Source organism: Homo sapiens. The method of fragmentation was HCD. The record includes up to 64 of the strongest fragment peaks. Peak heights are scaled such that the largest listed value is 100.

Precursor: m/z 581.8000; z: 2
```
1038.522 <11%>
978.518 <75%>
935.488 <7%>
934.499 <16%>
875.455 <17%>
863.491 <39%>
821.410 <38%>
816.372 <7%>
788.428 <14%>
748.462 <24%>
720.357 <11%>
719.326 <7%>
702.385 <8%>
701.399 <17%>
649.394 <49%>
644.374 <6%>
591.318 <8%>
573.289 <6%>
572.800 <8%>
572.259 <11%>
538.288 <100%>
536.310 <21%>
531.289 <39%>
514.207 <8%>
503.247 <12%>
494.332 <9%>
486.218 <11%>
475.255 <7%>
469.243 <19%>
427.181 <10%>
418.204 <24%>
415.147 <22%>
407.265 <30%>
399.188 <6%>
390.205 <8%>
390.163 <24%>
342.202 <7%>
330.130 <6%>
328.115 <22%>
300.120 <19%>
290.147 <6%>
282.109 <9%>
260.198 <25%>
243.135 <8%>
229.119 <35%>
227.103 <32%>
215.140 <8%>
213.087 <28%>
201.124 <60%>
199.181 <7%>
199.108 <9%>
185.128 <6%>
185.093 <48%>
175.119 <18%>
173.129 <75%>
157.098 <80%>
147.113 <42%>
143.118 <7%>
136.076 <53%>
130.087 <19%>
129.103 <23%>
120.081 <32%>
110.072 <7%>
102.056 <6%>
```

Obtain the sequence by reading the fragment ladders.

The precursor is at m/z 581.8000, its charge is 2+, and its neutral mass is 1161.585 Da.

In the y series, reading runs from the C-terminus and begins at water plus a proton (19.018):
y1 147.113: +128.095 = K
y2 260.198: +113.085 = L/I
y3 407.265: +147.067 = F
y4 536.310: +129.045 = E
y5 649.394: +113.084 = L/I
y6 748.462: +99.068 = V
y7 863.491: +115.029 = D
y8 978.518: +115.027 = D
Between the last y ion and the whole peptide (MH+): 184.07 = tentatively P + S, order unknown

b series, reading in from the N-terminus, initial value a proton (1.007):
b2 185.093: +184.086 = tentatively P + S, order unknown
b3 300.120: +115.027 = D
b4 415.147: +115.027 = D

Combined: <gap 184.086>DDVLEFLK. These steps give only the mass of each gap. I and L are not distinguished.

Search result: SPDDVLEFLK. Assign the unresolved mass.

184.086 = SP (calculated 184.085)
Calculated mass 1161.592 Da; observed 1161.585 Da.

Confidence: 0.90
Annotation: 538.288 y9++ | 157.098 a2 | 978.518 y8 | 649.394 y5 | 185.093 b2 | 147.113 y1 | 863.491 y7 | 120.081 Imm-F | 407.265 y3 | 213.087 internal-PD | 260.198 y2 | 748.462 y6 | 129.103 y1-H2O | 415.147 b4 | 328.115 internal-PDD | 536.310 y4 | 130.087 y1-NH3 | 300.120 b3 | 427.181 internal-PDDV | 282.109 b3-H2O | 572.800 precursor-H2O++ | 215.140 internal-LE-CO | 243.135 internal-LE | 390.205 internal-LEF | 342.202 internal-VLE | 330.130 internal-DDV | 102.056 Imm-E | 573.289 precursor-NH3++